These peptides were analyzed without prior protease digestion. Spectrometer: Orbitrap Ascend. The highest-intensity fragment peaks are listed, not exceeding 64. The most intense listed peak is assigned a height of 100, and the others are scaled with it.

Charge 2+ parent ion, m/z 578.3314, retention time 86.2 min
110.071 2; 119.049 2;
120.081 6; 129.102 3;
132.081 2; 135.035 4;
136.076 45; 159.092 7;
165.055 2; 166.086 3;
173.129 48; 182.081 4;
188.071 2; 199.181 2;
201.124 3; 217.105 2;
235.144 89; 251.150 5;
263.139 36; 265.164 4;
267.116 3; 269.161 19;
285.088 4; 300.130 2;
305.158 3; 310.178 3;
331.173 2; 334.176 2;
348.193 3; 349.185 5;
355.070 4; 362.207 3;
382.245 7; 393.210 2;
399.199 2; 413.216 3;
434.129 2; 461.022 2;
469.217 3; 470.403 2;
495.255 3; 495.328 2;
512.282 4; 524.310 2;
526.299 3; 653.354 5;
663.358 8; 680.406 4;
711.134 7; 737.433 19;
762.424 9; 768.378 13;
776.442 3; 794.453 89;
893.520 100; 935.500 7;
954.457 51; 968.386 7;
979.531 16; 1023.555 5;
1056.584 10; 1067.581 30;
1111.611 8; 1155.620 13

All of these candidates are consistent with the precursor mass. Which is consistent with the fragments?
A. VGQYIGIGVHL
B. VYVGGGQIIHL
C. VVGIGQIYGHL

Candidate B: VYVGGGQIIHL. b and y ions matched: 2 for A, 10 for B and 2 for C.

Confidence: 99%
Identified fragments: 110.071 -> imm(H), 136.076 -> imm(Y), 235.144 -> a2, 251.150 -> y2-H2O, 263.139 -> b2, 269.161 -> y2, 300.130 -> internal-GGGQ, 362.207 -> b3, 382.245 -> y3, 495.328 -> y4, 680.406 -> y6, 737.433 -> y7, 794.453 -> y8, 893.520 -> y9, 1056.584 -> y10